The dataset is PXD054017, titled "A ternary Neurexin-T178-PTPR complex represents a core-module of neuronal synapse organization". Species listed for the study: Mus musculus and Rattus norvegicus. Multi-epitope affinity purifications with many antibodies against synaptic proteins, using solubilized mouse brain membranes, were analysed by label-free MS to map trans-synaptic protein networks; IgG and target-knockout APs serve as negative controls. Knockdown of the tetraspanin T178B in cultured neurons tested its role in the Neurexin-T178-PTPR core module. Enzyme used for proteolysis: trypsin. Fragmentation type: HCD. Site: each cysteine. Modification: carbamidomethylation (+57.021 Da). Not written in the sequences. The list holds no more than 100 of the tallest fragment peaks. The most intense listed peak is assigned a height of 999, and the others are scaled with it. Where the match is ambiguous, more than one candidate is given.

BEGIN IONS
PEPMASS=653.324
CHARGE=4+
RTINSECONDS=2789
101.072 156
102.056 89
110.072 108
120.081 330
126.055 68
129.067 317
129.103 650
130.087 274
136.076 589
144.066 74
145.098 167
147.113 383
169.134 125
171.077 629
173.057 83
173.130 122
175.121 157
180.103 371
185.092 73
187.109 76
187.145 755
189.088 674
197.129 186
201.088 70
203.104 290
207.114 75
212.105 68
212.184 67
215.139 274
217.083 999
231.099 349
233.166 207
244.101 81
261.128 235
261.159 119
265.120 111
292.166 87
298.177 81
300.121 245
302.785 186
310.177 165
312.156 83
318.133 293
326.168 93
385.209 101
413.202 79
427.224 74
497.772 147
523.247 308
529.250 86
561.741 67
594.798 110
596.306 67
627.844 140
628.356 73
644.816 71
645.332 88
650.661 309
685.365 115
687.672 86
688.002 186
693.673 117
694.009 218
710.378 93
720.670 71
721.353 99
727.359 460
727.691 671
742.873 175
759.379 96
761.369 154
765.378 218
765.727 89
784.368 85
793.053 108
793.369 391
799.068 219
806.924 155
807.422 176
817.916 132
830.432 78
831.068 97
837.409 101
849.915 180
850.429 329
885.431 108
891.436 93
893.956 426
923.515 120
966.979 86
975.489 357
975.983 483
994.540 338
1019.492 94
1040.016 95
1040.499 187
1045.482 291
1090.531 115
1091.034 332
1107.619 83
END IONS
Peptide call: TDTLTEYSSKDDFIAGRPTTTYK [almost certain, 99%]
Modifications: none
Molecular formula: C114H176N28O42
Intensity explained: 49%
Bonds covered: 16 of 22
Measured neutral mass: 2609.267 Da
Residues the ladder does not order: T1-D2, A15-R17, P18-T21
Peak annotations: y1 147.113 | y2 310.177 | y6 710.378 | y9 994.540 | y9++ 497.772 | y10 1107.619 | y11++ 627.844 | y12++ 685.365 | y13++ 742.873 | y14++ 806.924 | y15++ 850.429 | y16++ 893.956 | y16+++ 596.306 | y17++ 975.489 | y17+++ 650.661 | y18++ 1040.016 | y18+++ 693.673 | y19++ 1090.531 | y19+++ 727.359 | b2 217.083 | b3 318.133 | y1-H2O 129.103 | y1-NH3 130.087 | y2-H2O 292.166 | y16-NH3++ 885.431 | y17-NH3++ 966.979 | b3-H2O 300.121 | b4-H2O 413.202 | a2 189.088 | imm E 102.056 | imm F 120.081 | imm Y 136.076 | y18+++ iso1 694.009 | y19+++ iso1 727.691 | y14++ iso1 807.422 | y17++ iso1 975.983